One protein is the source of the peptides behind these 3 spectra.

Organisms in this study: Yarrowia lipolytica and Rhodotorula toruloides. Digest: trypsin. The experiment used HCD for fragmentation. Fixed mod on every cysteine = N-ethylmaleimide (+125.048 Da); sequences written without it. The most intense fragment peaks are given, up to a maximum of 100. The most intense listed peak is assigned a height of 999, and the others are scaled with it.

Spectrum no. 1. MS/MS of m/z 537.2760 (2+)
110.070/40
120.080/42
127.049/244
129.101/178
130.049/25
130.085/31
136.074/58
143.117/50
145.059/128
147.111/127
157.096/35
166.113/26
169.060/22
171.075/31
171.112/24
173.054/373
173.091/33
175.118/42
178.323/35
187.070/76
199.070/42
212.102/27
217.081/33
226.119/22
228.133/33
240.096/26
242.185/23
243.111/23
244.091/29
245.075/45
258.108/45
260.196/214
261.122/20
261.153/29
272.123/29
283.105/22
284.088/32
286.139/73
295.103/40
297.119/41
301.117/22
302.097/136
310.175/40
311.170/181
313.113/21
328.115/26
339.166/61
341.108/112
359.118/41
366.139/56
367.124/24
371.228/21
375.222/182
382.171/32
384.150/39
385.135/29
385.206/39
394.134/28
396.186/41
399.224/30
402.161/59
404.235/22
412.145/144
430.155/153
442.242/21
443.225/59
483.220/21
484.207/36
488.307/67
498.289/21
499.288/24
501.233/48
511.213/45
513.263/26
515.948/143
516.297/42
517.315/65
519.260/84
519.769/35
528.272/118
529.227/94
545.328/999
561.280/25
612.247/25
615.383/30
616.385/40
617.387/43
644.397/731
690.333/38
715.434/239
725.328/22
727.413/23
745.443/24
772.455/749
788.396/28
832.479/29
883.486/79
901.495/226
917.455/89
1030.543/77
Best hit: GDEGAVGLDLK
Estimated confidence: 0.99
Lower-ranked matches: nothing close
Fragment ions:
545.328	y5
772.455	y8
644.397	y6
173.054	b2
715.434	y7
901.495	y9
260.196	y2
375.222	y3
129.101	y1-H2O
430.155	b5
412.145	b5-H2O
302.097	b3
145.059	a2
147.111	y1
528.272	parent-H2O^2
341.108	b4-H2O
529.227	b6
883.486	y9-H2O
187.070	int EG
286.139	int GLD
488.307	y4
402.161	a5
143.117	int AV-CO
245.075	int DE
511.213	b6-H2O
258.108	int EGA
359.118	b4
385.206	int VGLD
157.096	int VG
228.133	int GAV
217.081	int DE-CO
284.088	b3-H2O
130.085	y1-NH3
399.224	int GLDL
240.096	int EGA-H2O
171.112	int AV
242.185	y2-H2O
169.060	int EG-H2O
442.242	y9-H2O^2

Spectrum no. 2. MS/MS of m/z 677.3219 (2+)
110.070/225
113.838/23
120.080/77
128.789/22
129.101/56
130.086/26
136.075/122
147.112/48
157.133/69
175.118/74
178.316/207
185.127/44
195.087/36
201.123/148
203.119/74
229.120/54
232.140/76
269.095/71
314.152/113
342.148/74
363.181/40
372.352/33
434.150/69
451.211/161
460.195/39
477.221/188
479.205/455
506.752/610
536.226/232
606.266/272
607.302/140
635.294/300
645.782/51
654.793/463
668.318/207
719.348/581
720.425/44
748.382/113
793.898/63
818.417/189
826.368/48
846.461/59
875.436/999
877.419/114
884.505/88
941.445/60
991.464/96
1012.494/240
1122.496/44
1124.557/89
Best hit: CLHGVLENMGR
Estimated confidence: 0.99
Lower-ranked matches: nothing close
Fragment ions:
875.436	y8
506.752	y9^2
719.348	y6
479.205	b3
635.294	b5
606.266	y5
1012.494	y9
536.226	b4
110.070	immonium H
668.318	parent-H2O^2
818.417	y7
477.221	y4
451.211	a3
607.302	a5
877.419	b7
314.152	a2
748.382	b6
991.464	b8
232.140	y2
175.118	y1
342.148	b2
1122.496	b9
363.181	y3
460.195	y4-NH3
195.087	int HG

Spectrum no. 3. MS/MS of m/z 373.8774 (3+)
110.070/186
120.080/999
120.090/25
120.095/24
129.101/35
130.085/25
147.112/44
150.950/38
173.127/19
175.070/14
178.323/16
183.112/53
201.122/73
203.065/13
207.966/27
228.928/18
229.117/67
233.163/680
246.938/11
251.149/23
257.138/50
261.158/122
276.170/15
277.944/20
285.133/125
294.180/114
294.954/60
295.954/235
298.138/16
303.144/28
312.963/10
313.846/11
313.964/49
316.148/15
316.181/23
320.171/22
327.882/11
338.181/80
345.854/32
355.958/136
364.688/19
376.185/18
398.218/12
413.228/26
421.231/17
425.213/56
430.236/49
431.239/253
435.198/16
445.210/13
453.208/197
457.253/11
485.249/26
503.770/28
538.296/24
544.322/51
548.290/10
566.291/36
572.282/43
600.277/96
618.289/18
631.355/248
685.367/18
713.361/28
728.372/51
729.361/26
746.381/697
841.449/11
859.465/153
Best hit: IFLDSIHFK
Estimated confidence: 0.99
Lower-ranked matches: nothing close
Fragment ions:
120.080	immonium F
746.381	y6
233.163	a2
431.239	y3
631.355	y5
453.208	int DSIH
110.070	immonium H
859.465	y7
285.133	int HF
261.158	b2
294.180	y2
338.181	int SIH
201.122	int SI
229.117	int LD
183.112	int SI-H2O
544.322	y4
728.372	y6-H2O
257.138	int HF-CO
430.236	y7^2
147.112	y1
129.101	y1-H2O
503.770	y8^2
413.228	y3-H2O
485.249	int SIHF
729.361	y6-NH3
130.085	y1-NH3
251.149	int IH
316.181	y5^2
320.171	int SIH-H2O
173.127	int SI-CO
364.688	y6-H2O^2
376.185	int FLD
421.231	y7-H2O^2
298.138	int LDS-H2O
316.148	int LDS
276.170	y2-H2O
175.070	int DS-CO
203.065	int DS
398.218	int IHF
841.449	y7-H2O

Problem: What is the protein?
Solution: BY PROTMAP: gi|472580433|gb|EMS18233.1| chromatin structure-remodeling complex protein Rsc1 [Rhodosporidium toruloides NP11] gi|647395148|emb|CDR36354.1| RHTO0S02e00848g1_1 [Rhodosporidium toruloides] (FGENESH: predicted gene_1.426, A0A0K3C7U3, Rhodotorula toruloides).

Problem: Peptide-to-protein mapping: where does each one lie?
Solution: CLHGVLENMGR (58-68), GDEGAVGLDLK (422-432), IFLDSIHFK (445-453).

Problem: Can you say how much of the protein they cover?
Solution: They account for 31 of the protein's 783 residues (4%).